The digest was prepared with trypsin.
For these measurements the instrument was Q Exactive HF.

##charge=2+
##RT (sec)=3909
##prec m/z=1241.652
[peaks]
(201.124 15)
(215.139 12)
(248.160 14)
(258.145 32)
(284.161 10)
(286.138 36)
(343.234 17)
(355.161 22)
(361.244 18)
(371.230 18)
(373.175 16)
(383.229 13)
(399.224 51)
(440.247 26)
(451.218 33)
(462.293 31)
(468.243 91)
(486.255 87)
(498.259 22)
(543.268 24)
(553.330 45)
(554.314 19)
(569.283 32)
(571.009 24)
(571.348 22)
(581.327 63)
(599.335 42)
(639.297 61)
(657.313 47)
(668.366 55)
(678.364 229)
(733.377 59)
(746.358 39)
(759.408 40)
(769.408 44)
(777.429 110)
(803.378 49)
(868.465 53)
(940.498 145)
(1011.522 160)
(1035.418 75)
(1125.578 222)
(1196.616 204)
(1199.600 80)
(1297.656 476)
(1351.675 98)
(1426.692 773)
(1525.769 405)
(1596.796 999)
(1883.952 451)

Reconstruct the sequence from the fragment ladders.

With a charge of 2+, the precursor at m/z 1241.652 amounts to 2481.289 Da as a neutral molecule.

Starting from water plus a proton (19.018), the y series reads from the C-terminus:
y2 248.160: +229.142 = a gap that could be K + T
y3 361.244: +113.084 = L/I
y4 462.293: +101.049 = T
y6 678.364: +216.071 = a gap that could be D + T, or E + S
y7 777.429: +99.065 = V
y8 940.498: +163.069 = Y
y9 1011.522: +71.024 = A
y10 1125.578: +114.056 = N
y11 1196.616: +71.038 = A
y12 1297.656: +101.040 = T
y13 1426.692: +129.036 = E
y14 1525.769: +99.077 = V
y15 1596.796: +71.027 = A
y 1883.952: +287.156 = a gap that could be M + R
Intact peptide (MH+) less the final y ion: 598.34 = a gap, not read here

b series (read from the N-terminus; start 1.007, a proton):
b2 201.124: +200.117 = a gap that could be L/I + S, or T + V
b3 258.145: +57.021 = G
b4 371.230: +113.085 = L/I
b5 486.255: +115.025 = D
b6 599.335: +113.080 = L/I

Result: [gap 200.117]GLDL[gap 287.156]AVETANAYV[gap 216.071]TL[gap 229.142], incomplete where a mass is shown. Each L may be isoleucine.

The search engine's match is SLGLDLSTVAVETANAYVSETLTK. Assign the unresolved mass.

Gap 200.117 -> SL (200.116)
Gap 287.156 -> STV (287.148)
Gap 216.071 -> SE (216.075)
Gap 229.142 -> TK (229.143)
Its calculated mass is 2481.285 Da, and the precursor gives 2481.289.

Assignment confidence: 0.99
Matched peaks: 201.124 b2; 215.139 internal TL; 248.160 y2; 258.145 b3; 286.138 internal GLD; 343.234 y3-H2O; 361.244 y3; 371.230 b4; 399.224 internal LGLD; 462.293 y4; 468.243 b5-H2O; 486.255 b5; 581.327 b6-H2O; 599.335 b6; 668.366 b7-H2O; 678.364 y6; 769.408 b8-H2O; 777.429 y7; 868.465 b9-H2O; 940.498 y8; 1011.522 y9; 1125.578 y10; 1196.616 y11; 1297.656 y12; 1426.692 y13; 1525.769 y14; 1596.796 y15; 1883.952 y18